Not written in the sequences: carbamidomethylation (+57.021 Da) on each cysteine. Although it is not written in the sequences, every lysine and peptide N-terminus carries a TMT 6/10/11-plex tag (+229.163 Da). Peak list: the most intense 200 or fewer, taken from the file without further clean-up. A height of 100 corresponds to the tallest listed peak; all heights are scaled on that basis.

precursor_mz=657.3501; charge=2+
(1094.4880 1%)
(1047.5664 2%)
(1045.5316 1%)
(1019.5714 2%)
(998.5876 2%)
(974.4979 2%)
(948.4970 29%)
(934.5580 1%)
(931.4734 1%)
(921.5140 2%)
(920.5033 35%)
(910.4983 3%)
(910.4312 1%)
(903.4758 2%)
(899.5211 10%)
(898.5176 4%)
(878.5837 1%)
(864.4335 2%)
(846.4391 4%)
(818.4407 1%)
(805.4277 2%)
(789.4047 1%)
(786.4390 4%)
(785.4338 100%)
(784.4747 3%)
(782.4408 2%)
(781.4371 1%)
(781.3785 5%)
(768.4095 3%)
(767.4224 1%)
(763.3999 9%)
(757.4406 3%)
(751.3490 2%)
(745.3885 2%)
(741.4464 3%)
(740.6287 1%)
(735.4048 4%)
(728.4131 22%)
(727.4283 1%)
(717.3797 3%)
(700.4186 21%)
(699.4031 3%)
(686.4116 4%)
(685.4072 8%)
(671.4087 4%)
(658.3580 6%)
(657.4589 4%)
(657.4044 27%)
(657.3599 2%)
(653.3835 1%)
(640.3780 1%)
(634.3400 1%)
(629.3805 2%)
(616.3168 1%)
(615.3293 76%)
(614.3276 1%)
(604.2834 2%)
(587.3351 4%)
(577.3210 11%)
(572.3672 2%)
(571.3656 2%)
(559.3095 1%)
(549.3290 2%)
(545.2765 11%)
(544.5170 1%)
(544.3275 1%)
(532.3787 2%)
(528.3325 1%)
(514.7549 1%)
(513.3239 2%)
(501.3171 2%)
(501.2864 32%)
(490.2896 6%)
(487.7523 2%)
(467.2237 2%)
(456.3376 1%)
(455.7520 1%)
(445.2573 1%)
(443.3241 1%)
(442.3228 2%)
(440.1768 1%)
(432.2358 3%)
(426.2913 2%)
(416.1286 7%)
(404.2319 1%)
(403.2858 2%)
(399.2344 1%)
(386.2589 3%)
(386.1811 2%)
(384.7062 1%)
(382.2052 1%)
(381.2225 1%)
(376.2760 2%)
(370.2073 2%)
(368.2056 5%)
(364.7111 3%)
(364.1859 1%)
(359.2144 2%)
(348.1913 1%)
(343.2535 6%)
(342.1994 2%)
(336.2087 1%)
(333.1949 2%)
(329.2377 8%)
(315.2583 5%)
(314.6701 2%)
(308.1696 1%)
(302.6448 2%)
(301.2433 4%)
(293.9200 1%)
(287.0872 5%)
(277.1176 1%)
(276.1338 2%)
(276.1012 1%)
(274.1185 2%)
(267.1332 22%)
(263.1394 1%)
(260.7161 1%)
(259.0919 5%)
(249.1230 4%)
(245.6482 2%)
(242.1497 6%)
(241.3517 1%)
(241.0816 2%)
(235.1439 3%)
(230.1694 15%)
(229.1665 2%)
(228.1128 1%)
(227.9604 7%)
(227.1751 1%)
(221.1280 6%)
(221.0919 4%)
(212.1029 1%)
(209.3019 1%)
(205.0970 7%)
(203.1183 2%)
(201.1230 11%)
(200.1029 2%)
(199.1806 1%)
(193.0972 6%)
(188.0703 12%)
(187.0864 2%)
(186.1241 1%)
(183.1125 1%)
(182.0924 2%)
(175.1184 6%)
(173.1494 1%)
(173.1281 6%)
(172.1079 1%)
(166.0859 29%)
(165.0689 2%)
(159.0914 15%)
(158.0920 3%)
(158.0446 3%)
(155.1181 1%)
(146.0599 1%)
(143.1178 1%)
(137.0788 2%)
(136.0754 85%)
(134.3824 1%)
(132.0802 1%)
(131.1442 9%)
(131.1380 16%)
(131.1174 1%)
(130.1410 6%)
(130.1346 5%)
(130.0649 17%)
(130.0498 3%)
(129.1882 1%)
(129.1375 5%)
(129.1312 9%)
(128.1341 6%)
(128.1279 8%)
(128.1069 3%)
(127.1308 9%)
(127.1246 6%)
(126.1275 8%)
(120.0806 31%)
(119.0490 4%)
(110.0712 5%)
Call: VGDNIGYVTF (firm, 99%)
Modified residues: only the fixed ones
Chemical formula: C58[13C]4H93N12[15N]O18
Theoretical neutral mass: 1312.6866 Da
Error: -0.7 ppm
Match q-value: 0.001
From protein: Actin-related protein 2/3 complex subunit 2 (Arpc2, Q9VIM5)
Organism: Drosophila melanogaster
Neutral mass: 1312.686 Da
Cleavage: one end was not made by the enzyme
Order not fixed by the main ion series: none
Peak annotations:
ion	m/z
b6	785.4338
immonium Y	136.0754
b4	615.3293
a7	920.5033
b3	501.2864
immonium F	120.0806
b7	948.4970
y1	166.0859
y2	267.1332
b5	728.4131
a5	700.4186
reporter	131.1380
cleaved tag	230.1694
int(VT)	201.1230
reporter	127.1308
reporter	131.1442
reporter	129.1312
b1	329.2377
reporter	126.1275
reporter	128.1279
int(VT-CO)	173.1281
int(GY-CO)	193.0972
reporter	128.1341
reporter	127.1246
reporter	130.1410
reporter	129.1375
reporter	130.1346
y2-H2O	249.1230
a1	301.2433
b6+i	786.4390
a4	587.3351
int(GY)	221.0919
a6	757.4406
int(YV-CO)	235.1439
b2	386.2589
b6-NH3	768.4095
a8	1019.5714
b8	1047.5664
immonium Y+i	137.0788
a7+i	921.5140
int(YV)	263.1394
y3-H2O	348.1913
y8-H2O	910.4312
b6-H2O	767.4224
int(VT-H2O)	183.1125
int(YVT)	364.1859
b7-NH3	931.4734

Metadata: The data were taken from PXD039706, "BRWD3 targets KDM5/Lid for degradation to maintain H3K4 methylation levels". Species of origin: Drosophila melanogaster. The study asks how the Cul4-DDB1 substrate receptor BRWD3 controls H3K4 methylation in Drosophila. Anti-HA immunoprecipitates from embryos expressing BRWD3-HA and from Oregon-R control embryos (three biological replicates each) were TMT-labelled, pooled and analysed together to find BRWD3 interactors. The sample: material: embryos; time: 18-24 h after egg laying; extract: anti-HA immunoprecipitation; mixed conditions: BRWD3-HA IP and Oregon-R control IP, 3 replicates each. The peptides result from digestion with trypsin. For these measurements the instrument was Orbitrap Fusion and fragmentation was done by HCD.